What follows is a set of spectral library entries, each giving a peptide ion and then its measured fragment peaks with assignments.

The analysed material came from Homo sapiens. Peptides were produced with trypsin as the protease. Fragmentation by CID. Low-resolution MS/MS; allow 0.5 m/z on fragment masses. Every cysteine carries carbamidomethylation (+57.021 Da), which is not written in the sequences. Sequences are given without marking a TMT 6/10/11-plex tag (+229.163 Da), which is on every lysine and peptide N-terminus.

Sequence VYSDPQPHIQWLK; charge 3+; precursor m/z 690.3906
226.4  4
230.2  12
235.2  11
236.2  3
301.2  6 [a1]
329.3  12 [b1]
330.2  3
348.2  4
376.3  16 [y1]
415.3  2
460.2  6
461.1  4
463.9  4
476.1  3
489.2  21 [y2]
490.2  4 [y2 M+1]
492.3  9 [b2]
493.4  2 [b2 M+1]
527.6  2
545.3  3
546.4  3
560.8  4
563.1  6
564.2  3
566.7  4
567.5  6
568.5  4
573.3  11
574.3  4
575.8  100 [y7^2]
576.5  100
577.7  20
579.3  13 [b3]
580.3  4 [b3 M+1]
581.4  2
597.3  5
619.9  15
622.3  8
623.1  5
625.3  4
627.8  2
630.9  3
631.6  2
632.3  4
633.8  12 [b9^2]
634.4  14
637.6  3
649.2  2
653.5  2
656.0  4
659.7  2
661.5  4
662.3  2
664.1  3
666.4  3
671.0  22
672.3  3
675.5  26 [y3]
676.5  15 [y3 M+1]
677.5  4
678.8  4
679.9  11
681.0  3
681.7  7
684.9  3
694.4  9 [b4]
695.2  11
696.3  5
698.1  2
701.1  3
769.0  3
775.5  5
776.6  2
786.5  5
787.4  3
790.8  4
791.6  6
803.4  29 [y4]
804.4  22
805.4  3
838.5  3
847.5  3
848.2  5
861.3  2
866.3  3
871.1  5
872.4  2
887.3  2
916.6  16 [y5]
917.6  9 [y5 M+1]
919.4  16 [b6]
920.4  11 [b6 M+1]
921.3  3
956.2  3
958.2  2
1000.5  4
1001.5  3
1054.7  2
1150.5  8
1151.7  22
Confidence in the match: 99%